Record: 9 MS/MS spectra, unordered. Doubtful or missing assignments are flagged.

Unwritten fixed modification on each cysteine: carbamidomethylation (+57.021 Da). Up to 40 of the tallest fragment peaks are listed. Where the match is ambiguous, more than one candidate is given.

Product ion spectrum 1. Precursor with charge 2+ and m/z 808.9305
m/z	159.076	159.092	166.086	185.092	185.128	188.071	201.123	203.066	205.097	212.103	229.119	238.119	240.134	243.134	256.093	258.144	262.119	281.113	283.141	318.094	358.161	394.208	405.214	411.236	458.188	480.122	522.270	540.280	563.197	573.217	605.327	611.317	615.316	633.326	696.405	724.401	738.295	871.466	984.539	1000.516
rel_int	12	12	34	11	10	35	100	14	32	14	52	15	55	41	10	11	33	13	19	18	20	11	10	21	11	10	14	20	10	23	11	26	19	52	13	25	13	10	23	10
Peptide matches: no confident match

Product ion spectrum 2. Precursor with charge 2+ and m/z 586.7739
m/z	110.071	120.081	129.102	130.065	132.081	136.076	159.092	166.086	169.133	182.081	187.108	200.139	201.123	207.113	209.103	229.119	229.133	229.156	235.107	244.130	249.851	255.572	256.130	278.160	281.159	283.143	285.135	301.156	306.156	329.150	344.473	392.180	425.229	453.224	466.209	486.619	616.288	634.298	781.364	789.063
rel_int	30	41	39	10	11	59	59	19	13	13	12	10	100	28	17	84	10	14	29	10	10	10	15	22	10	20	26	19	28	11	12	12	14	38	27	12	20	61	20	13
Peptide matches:
1. VEYFPAHFY [high]
Cleavages seen: 6 of 8; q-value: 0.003
Peak annotations: immonium H = 110.07 | immonium F = 120.08 | immonium Y = 136.08 | y1 = 182.08 | a2 = 201.12 | int AH = 209.10 | b2 = 229.12 | int HF = 285.14 | int PAH = 306.16 | y2 = 329.15 | b3 = 392.18 | int FPAH = 453.22 | y3 = 466.21 | y5 = 634.30 | y6 = 781.36

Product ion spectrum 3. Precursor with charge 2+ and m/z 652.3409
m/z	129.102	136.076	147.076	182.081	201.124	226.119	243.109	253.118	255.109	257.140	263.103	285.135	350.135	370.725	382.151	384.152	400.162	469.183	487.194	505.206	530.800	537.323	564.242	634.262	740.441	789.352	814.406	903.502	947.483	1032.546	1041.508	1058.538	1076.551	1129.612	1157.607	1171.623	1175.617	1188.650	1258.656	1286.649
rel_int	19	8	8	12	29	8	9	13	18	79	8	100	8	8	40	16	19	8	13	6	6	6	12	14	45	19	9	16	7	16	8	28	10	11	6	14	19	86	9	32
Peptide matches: not identified

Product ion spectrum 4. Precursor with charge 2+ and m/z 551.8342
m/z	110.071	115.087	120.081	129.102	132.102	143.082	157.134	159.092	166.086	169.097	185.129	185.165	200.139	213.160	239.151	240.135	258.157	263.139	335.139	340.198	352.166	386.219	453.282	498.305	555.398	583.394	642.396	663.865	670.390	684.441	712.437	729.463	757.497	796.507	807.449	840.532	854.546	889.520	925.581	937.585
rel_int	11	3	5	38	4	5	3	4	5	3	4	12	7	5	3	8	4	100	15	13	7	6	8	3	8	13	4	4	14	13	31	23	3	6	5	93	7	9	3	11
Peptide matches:
1. TRVIIEKPF [fairly high]
Cleavages seen: 5 of 8; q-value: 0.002
Peak annotations: immonium F = 120.08 | y1 = 166.09 | int VI-CO = 185.17 | int VI = 213.16 | b2 = 258.16 | y2 = 263.14 | b3-NH3 = 340.20 | b4-NH3 = 453.28 | a5 = 555.40 | b5 = 583.39 | a6 = 684.44 | b6 = 712.44 | b7 = 840.53 | b8 = 937.59

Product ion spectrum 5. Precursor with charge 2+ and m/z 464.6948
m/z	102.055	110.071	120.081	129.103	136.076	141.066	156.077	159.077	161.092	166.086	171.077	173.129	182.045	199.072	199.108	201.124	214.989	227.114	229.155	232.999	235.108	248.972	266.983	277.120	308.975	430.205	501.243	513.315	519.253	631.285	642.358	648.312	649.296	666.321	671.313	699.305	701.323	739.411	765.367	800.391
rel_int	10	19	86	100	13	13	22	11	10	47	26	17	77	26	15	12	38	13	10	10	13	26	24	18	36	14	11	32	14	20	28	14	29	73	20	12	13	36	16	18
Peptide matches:
1. DM[Oxidation]SREQF [low]
Peak annotations: immonium E = 102.06 | immonium F = 120.08 | y1 = 166.09 | b2-CH4SO = 199.07 | y2-NH3 = 277.12 | int SREQ = 501.24 | y5-H2O = 648.31 | y5-NH3 = 649.30 | y5 = 666.32 | b6-CH4SO = 699.31

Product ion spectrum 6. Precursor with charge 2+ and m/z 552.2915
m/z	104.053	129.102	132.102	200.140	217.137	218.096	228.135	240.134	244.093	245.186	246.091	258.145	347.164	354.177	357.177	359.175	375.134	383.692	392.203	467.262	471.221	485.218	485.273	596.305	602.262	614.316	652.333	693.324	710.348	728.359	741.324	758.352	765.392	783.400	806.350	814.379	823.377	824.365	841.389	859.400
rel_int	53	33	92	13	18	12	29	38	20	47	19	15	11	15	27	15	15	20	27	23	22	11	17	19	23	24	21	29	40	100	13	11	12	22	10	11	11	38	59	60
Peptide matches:
1. EKNLENMIL [fairly high]
Cleavages seen: 6 of 8
Peak annotations: immonium M = 104.05 | y1 = 132.10 | int NL-CO = 200.14 | int NM-CO = 218.10 | int NL = 228.14 | b2-H2O = 240.13 | int EN = 244.09 | y2 = 245.19 | int NM = 246.09 | b2 = 258.15 | b3-H2O = 354.18 | int NLE = 357.18 | int NMI = 359.18 | int ENM = 375.13 | b4-H2O = 467.26 | int NLEN = 471.22 | b4 = 485.27 | b5-H2O = 596.31 | b5 = 614.32 | b6-H2O = 710.35 | b6 = 728.36 | b7-H2O = 841.39 | b7 = 859.40

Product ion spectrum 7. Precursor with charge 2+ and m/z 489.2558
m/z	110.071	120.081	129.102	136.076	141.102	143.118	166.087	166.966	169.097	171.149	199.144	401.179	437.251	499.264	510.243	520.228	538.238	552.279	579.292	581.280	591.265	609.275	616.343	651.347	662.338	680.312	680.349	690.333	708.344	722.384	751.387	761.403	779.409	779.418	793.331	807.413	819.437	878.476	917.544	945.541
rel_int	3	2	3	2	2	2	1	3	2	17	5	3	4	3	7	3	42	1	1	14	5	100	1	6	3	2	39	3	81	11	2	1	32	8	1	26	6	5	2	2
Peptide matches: no reliable match

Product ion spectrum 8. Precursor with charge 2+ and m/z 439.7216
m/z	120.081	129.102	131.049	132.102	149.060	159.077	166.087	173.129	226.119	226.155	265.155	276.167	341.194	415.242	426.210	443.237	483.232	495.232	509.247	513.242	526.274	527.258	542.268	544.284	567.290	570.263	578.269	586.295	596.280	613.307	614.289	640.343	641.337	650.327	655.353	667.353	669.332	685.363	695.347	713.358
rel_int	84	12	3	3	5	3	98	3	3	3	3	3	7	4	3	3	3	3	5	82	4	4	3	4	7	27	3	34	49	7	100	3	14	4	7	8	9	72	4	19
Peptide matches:
1. SPRGDTVF [medium]
Peak annotations: immonium F = 120.08 | y1 = 166.09 | y2 = 265.16 | b3 = 341.19 | int PRGD = 426.21 | b5-H2O = 495.23 | b5 = 513.24 | int PRGDT = 527.26 | a6 = 586.30 | b6-H2O = 596.28 | b6 = 614.29 | a7 = 685.36 | b7-H2O = 695.35 | b7 = 713.36

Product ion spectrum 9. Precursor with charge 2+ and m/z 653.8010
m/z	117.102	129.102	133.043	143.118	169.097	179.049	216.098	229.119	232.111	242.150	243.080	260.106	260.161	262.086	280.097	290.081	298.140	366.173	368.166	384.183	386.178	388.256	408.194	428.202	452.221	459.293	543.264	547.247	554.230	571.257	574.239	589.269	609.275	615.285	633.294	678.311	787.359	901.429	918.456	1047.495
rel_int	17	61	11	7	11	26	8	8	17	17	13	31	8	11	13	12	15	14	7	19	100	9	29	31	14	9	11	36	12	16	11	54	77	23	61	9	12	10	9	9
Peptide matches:
1. VCESQEDAKQL [fairly high]
Cleavages seen: 5 of 10; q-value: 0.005
Peak annotations: immonium C(cam) = 133.04 | a2 = 232.11 | y2-H2O = 242.15 | b2 = 260.11 | y2 = 260.16 | y3 = 388.26 | y4 = 459.29 | y8-NH3 = 901.43 | y8 = 918.46 | y9 = 1047.50

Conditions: The biological source of the sample is Caenorhabditis elegans. The peptides come from proteins digested with chymotrypsin.